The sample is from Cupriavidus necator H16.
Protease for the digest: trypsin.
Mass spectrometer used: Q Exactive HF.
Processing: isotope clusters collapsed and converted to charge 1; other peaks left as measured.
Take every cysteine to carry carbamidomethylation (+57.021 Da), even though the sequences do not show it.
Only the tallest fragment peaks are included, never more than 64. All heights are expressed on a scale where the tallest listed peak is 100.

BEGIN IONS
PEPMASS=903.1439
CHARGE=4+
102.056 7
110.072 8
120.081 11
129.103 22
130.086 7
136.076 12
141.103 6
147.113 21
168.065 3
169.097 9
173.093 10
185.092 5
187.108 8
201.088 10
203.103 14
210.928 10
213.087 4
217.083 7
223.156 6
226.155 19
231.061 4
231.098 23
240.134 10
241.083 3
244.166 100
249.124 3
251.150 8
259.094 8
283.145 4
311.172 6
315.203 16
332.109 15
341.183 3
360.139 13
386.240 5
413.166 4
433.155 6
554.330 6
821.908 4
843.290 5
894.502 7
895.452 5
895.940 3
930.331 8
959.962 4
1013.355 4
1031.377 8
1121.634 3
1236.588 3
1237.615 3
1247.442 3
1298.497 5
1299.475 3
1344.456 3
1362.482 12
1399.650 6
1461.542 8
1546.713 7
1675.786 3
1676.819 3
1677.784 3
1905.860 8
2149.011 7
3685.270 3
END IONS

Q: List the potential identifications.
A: AEM(+15.99)QHDDSTTDDVTEEFYENDARPAATPAAAPK (prob. 0.99)

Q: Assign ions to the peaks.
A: {"244.166": "y2", "231.098": "TE internal", "129.103": "y1-H2O", "147.113": "y1", "226.155": "y2-H2O", "315.203": "y3", "332.109": "TDD internal", "203.103": "TT internal", "360.139": "TEE internal", "1362.482": "b12", "136.076": "immonium Y", "120.081": "immonium F", "240.134": "PAA internal", "173.093": "a2", "201.088": "b2", "169.097": "PA internal", "930.331": "b8", "1031.377": "b9", "259.094": "EE internal", "110.072": "immonium H", "1461.542": "b13", "102.056": "immonium E", "217.083": "TD internal", "894.502": "y10", "2149.011": "y20", "130.086": "y1-NH3", "554.330": "y6", "141.103": "PA-CO internal", "433.155": "TTDD internal", "311.172": "PAAA internal", "895.452": "y17²⁺", "843.290": "b7", "185.092": "TT-H2O internal", "386.240": "y4", "213.087": "TE-H2O internal", "231.061": "DD internal", "821.908": "y16²⁺", "1013.355": "b9-H2O", "959.962": "y18²⁺", "341.183": "PAAT internal", "1121.634": "y12", "241.083": "EE-H2O internal", "1247.442": "b11", "1344.456": "b12-H2O"}

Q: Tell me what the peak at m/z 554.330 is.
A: The ion y6 gives the peak at m/z 554.330; it corresponds to the last 6 residues (PAAAPK), charge 1+.

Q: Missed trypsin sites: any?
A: It has none.